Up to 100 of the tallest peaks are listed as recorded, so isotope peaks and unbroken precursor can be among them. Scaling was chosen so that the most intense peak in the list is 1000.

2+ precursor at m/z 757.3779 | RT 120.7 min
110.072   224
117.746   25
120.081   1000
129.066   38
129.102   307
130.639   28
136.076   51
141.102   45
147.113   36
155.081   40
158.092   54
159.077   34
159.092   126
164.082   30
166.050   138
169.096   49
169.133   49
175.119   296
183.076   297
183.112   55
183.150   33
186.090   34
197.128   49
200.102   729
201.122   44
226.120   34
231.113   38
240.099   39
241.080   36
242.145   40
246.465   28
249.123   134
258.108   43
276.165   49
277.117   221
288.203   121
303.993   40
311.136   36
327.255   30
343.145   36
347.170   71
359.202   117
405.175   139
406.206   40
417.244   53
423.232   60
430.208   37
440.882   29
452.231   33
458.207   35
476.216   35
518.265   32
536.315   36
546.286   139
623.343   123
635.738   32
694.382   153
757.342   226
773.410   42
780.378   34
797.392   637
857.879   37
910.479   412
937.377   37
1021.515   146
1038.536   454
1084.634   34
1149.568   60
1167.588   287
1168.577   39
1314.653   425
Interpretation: AQFEQLCASLFTR
Confidence in the match: very high
Modifications: none
Calculated mass: 1512.7395 Da
Share of listed intensity explained: 70%
Bonds covered: 11 of 12
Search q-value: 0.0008
Protein: Heat shock protein family A (Hsp70) member 4 like (HSPA4L, A0ABI7XGG8)
Organism: Felis catus
Stretches of unproven order: A1-Q2
Fragment assignments:
120.081 imm F
158.092 y1-NH3
159.077 int(AS)
175.119 y1
183.076 b2-NH3
183.112 int(SL-H2O)
200.102 b2
201.122 int(SL)
231.113 int(FT-H2O)
240.099 int(EQ-H2O)
249.123 int(FT)
258.108 int(EQ)
276.165 y2
277.117 int(FE)
347.170 b3
405.175 int(QFE)
406.206 y3-NH3
423.232 y3
458.207 b4-H2O
476.216 b4
536.315 y4
623.343 y5
694.382 y6
780.378 y7-NH3
797.392 y7
910.479 y8
1021.515 y9-NH3
1038.536 y9
1149.568 y10-H2O
1167.588 y10
1314.653 y11

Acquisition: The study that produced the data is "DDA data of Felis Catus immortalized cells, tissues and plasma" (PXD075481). Sample from Felis catus. Tissue homogenized in 8 M urea, reduced (TCEP), alkylated (iodoacetamide), trypsin digested, C18 cleaned; nanoLC DDA on Q Exactive HF, mostly 4 h gradients, three replicate runs per tissue. Protein digestion was performed with trypsin. Note that the data were acquired on Q Exactive HF with HCD fragmentation.